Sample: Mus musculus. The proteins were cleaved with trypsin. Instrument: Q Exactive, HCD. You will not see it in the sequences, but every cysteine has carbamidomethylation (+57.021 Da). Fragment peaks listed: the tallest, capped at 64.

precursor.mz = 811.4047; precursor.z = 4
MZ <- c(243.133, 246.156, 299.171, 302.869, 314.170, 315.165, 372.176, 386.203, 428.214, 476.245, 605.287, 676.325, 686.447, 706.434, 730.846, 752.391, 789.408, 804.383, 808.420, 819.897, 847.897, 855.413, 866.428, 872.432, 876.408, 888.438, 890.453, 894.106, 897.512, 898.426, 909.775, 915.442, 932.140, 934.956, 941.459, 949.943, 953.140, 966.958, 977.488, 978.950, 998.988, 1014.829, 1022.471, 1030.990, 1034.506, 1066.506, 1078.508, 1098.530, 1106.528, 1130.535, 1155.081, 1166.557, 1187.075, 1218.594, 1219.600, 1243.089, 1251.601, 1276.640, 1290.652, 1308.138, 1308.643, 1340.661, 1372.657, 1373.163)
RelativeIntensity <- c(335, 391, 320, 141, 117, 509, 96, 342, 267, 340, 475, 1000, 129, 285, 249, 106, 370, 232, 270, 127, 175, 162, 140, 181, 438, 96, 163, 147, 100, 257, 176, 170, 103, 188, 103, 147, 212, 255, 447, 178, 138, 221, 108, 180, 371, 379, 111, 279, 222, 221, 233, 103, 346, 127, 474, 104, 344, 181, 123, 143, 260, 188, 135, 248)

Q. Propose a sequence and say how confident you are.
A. TVNALEIELQAQHSM[Oxidation]RDALESTLAETEAR
How sure: 0.99

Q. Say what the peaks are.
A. {"y6": 676.325, "b3": 315.165, "y5": 605.287, "y22-64^2+": 1219.600, "y9": 977.488, "y2": 246.156, "y19^2+": 1066.506, "y19-64^2+": 1034.506, "y7": 789.408, "y21^2+": 1187.075, "y22^2+": 1251.601, "b4": 386.203, "y4": 476.245, "int(LE)": 243.133, "int(NAL)": 299.171, "y20-64^2+": 1098.530, "int(NALE)": 428.214, "y23^2+ isotope": 1308.643, "y16^2+": 898.426, "y17^2+": 966.958, "y24^2+ isotope": 1373.163, "y21-64^2+": 1155.081, "y10": 1106.528, "y27^3+": 1014.829, "y20^2+": 1130.535, "y25^3+": 953.140, "y24-64^2+": 1340.661, "y17-64^2+": 934.956, "y23^3+": 872.432, "y18^2+": 1030.990, "y24^3+": 915.442, "y8": 890.453, "y23^2+": 1308.138, "y16-64^2+": 866.428, "y18-64^2+": 998.988, "y24^2+": 1372.657, "b22-18^2+": 1218.594, "y12": 1290.652, "int(ALE)": 314.170, "y18-17^2+": 1022.471, "y22-17^2+": 1243.089, "int(EIE)": 372.176}

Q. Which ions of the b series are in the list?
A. b3 and b4.